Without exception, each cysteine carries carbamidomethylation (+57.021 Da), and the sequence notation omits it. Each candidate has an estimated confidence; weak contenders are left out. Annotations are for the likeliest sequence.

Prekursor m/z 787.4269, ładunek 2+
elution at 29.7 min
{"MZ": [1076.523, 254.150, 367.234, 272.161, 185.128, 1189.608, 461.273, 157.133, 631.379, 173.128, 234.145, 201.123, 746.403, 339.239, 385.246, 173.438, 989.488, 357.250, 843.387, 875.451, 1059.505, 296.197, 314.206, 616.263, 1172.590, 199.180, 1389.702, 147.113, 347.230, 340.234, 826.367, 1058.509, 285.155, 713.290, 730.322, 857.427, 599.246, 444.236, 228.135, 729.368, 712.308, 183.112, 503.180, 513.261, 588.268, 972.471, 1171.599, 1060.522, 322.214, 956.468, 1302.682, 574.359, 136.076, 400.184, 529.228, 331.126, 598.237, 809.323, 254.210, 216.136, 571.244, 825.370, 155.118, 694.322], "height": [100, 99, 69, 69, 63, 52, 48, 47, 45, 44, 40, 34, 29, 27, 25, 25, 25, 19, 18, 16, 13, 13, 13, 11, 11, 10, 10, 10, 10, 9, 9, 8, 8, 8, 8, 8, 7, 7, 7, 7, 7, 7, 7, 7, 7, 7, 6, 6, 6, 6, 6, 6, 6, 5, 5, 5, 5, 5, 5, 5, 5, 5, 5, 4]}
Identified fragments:
147.113: y(1)
157.133: a(2)
173.128: LS-CO internal
183.112: LS-H2O internal
185.128: b(2)
201.123: LS internal
216.136: y(2)-H2O
228.135: IN internal
234.145: y(2)
254.150: b(3)-H2O
272.161: b(3)
285.155: GIN internal
296.197: LSI-H2O internal
314.206: LSI internal
331.126: SNE internal
347.230: y(3)
357.250: a(4)
367.234: b(4)-H2O
385.246: b(4)
400.184: N(+0.98)GIN internal
461.273: y(4)
574.359: y(5)
631.379: y(6)
729.368: y(7)-NH3
746.403: y(7)
857.427: y(8)-H2O
875.451: y(8)
972.471: y(9)-NH3
989.488: y(9)
1058.509: y(10)-H2O
1059.505: y(10)-NH3
1076.523: y(10)
1171.599: y(11)-H2O
1172.590: y(11)-NH3
1189.608: y(11)
1302.682: y(12)
1389.702: y(13)
Proposed sequence: ALSIISNEN(+0.98)GINISK (0.99)
Modifications: deamidation on N9
Elemental formula: C67H116N18O25
Mass error: +2.1 ppm
Cleavages seen: 13 of 14
Protein's organism: Fusobacterium nucleatum
Neutral mass: 1572.839 Da

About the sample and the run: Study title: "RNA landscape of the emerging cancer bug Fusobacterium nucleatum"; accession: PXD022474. Sample source (organism): Fusobacterium nucleatum subsp. nucleatum ATCC 23726. The sample: strain: ATCC 23726. Proteolysis: trypsin. Acquisition details: instrument Orbitrap Fusion, fragmentation HCD.